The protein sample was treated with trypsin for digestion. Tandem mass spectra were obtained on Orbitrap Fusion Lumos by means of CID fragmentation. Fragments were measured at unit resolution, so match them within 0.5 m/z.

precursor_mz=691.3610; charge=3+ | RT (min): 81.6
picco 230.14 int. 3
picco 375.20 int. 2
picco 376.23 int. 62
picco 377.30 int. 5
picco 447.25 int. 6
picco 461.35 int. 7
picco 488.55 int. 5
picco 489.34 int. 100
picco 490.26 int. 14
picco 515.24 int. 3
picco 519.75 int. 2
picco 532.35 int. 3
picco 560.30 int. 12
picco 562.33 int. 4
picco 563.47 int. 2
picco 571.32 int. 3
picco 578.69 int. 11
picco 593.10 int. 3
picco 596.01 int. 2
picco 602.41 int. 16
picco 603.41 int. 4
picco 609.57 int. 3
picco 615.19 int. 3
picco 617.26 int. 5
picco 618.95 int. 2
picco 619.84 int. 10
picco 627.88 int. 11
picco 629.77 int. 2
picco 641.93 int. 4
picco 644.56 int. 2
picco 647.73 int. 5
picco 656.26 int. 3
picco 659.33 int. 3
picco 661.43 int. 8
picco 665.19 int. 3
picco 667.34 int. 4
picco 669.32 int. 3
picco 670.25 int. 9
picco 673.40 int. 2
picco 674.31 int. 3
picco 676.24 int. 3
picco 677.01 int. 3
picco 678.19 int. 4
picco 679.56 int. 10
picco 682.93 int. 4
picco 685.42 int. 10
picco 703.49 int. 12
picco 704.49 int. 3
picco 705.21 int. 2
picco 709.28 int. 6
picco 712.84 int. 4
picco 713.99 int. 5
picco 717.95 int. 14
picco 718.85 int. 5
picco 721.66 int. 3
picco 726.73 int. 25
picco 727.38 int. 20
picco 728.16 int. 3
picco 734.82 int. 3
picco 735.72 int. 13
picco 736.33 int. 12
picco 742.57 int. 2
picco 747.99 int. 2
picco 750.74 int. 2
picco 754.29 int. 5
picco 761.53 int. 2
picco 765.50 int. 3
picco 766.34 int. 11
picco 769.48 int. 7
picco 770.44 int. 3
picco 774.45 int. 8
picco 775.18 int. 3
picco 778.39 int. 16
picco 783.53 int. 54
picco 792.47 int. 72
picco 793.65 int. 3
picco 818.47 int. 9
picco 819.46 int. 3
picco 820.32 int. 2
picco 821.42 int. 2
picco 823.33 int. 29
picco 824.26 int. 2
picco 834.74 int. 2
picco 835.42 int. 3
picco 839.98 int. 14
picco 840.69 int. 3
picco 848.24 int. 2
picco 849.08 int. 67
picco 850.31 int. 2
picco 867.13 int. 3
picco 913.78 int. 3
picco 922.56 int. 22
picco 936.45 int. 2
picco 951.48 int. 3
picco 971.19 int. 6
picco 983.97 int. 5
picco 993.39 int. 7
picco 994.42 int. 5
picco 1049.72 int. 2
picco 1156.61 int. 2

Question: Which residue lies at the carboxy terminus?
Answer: The residue is lysine (K).

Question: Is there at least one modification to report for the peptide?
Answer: Yes. The peptide carries the following: a TMT 6/10/11-plex tag on K17.

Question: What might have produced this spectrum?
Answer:
#1 MPFPVNHGASSEDTLLK[TMT6plex] (confidence 99%)

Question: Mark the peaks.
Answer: 376.23 [y1], 377.30 [y1 isotope], 489.34 [y2], 490.26 [y2 isotope], 519.75 [b10^2+], 602.41 [y3], 603.41 [y3 isotope], 627.88 [b12^2+], 669.32 [b6-17], 703.49 [y4], 704.49 [y4 isotope], 726.73 [b14-18^2+], 735.72 [b14^2+], 783.53 [b15-18^2+], 792.47 [b15^2+], 818.47 [y5], 819.46 [y5 isotope], 823.33 [b7], 824.26 [b7 isotope], 839.98 [b16-18^2+ or y14-18^2+], 849.08 [y14^2+ or b16^2+], 922.56 [y15^2+], 951.48 [b9]

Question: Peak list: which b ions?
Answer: b7, b9, b10, b12, b14 and b15.

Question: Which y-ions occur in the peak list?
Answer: y1, y2, y3, y4, y5 and y15.

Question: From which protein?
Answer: Ubiquitin carboxyl-terminal hydrolase isozyme L1 (UCHL1, P09936), residues 179 to 195.

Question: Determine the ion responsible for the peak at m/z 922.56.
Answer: Ion y15^2+ is the peak at m/z 922.56: the last 15 residues (FPVNHGASSEDTLLK), charge 2+.